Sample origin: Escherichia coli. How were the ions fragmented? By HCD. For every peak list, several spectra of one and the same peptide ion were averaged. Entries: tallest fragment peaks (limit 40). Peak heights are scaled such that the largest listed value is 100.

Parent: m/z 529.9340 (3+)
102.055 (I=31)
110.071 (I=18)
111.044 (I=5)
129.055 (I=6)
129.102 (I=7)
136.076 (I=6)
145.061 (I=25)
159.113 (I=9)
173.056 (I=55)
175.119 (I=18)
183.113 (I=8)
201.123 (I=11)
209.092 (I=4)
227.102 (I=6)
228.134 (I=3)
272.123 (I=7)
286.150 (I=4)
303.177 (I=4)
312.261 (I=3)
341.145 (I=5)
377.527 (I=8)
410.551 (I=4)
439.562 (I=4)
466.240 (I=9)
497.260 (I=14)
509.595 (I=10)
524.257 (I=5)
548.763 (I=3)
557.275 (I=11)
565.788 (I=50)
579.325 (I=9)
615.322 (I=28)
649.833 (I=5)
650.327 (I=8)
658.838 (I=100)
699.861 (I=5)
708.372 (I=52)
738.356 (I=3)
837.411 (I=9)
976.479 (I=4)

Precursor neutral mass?
The neutral mass is 1586.780 Da, from (m/z − 1.00728) × 3.

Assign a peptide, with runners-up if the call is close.
[Carbamyl]-EVSVHREEIYQR, firm, 99%

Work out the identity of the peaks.
102.055 -> immonium E, 110.071 -> immonium H, 136.076 -> immonium Y, 145.061 -> a1, 173.056 -> b1, 175.119 -> y1, 272.123 -> b2, 286.150 -> y2-NH3, 303.177 -> y2, 341.145 -> b3-H2O, 410.551 -> y9³⁺, 439.562 -> y10³⁺, 466.240 -> y3, 497.260 -> y7²⁺, 524.257 -> p-NH3³⁺, 557.275 -> y8-NH3²⁺, 565.788 -> y8²⁺, 579.325 -> y4, 615.322 -> y9²⁺, 649.833 -> y10-H2O²⁺, 650.327 -> y10-NH3²⁺, 658.838 -> y10²⁺, 699.861 -> y11-NH3²⁺, 708.372 -> y5, 837.411 -> y6, 976.479 -> y7-NH3